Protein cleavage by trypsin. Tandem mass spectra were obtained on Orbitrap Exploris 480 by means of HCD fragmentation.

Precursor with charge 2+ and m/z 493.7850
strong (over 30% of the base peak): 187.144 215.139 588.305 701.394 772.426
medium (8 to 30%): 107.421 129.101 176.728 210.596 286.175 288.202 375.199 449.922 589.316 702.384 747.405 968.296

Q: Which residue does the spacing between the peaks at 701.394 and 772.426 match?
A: The interval measures 71.032 and matches alanine (A), residue mass 71.037.

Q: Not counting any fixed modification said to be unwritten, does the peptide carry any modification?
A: No, nothing to report.

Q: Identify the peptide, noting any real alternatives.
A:
1) TLALGQDIR	very high, 99%

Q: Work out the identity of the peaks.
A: 288.202 = y2+; 588.305 = y5+; 701.394 = y6+; 772.426 = y7+; 215.139 = b2+; 286.175 = b3+; 187.144 = a2+

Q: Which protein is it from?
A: Methionine synthase (CPZ25_018550, A0A4P9CC20), residues 307 to 315.

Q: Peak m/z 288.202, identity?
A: The ion y2+ gives the peak at m/z 288.202; it corresponds to the last 2 residues (IR), charge 1+.

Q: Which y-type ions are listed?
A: y2, y5, y6 and y7.

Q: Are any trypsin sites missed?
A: There are none.